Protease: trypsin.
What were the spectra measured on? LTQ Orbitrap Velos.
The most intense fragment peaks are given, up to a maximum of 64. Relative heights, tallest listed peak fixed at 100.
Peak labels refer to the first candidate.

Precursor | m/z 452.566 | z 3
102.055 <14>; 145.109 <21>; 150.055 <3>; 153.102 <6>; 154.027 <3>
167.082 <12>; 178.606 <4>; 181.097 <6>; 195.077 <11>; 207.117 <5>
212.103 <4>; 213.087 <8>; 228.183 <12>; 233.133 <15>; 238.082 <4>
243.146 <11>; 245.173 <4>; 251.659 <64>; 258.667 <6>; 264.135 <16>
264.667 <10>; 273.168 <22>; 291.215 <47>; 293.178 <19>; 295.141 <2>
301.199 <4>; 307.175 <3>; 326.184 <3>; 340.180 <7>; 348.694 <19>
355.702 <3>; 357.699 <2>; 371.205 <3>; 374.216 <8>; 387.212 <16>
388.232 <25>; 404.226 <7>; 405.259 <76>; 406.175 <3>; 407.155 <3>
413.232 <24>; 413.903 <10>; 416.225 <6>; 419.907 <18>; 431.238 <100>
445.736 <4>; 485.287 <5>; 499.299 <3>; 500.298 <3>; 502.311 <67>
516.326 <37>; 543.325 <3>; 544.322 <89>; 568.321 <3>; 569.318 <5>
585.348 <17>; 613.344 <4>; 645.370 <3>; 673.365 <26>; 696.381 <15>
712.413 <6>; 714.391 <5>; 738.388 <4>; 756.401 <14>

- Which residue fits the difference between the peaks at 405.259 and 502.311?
  Delta = 97.052; match: proline (P) (residue mass 97.053).

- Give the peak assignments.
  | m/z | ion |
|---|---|
| 291.215 | y1+ |
| 405.259 | y2+ |
| 502.311 | y3+ |
| 251.659 | y3++ |
| 273.168 | b1+ |
| 374.216 | b2+ |
| 431.238 | b3+ |
| 544.322 | b4+ |
| 673.365 | b5+ |
| 388.232 | y2-NH3+ |
| 485.287 | y3-NH3+ |
| 243.146 | y3-NH3++ |
| 585.348 | y4-H3PO4+ |
| 293.178 | y4-H3PO4++ |
| 714.391 | y5-H3PO4+ |
| 357.699 | y5-H3PO4++ |
| 756.401 | b6-H3PO4+ |
| 245.173 | a1+ |
| 516.326 | a4+ |
| 645.370 | a5+ |
| 419.907 | p-H3PO4+++ |
| 212.103 | PN internal |
| 102.055 | imm(E) |
| 145.109 | cleaved tag |

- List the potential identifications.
  * [iTRAQ4plex]-QTGIET[Phospho]PNK[iTRAQ4plex], probability 99%

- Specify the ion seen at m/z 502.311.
  The peak at m/z 502.311 is assigned to y3+, which represents the last 3 residues (PNK), charge 1+.

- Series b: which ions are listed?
  b1, b2, b3, b4 and b5.

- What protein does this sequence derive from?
  Nuclear pore complex protein Nup153 (NUP153, P49790), residues 694 to 702.

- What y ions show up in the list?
  y1, y2 and y3.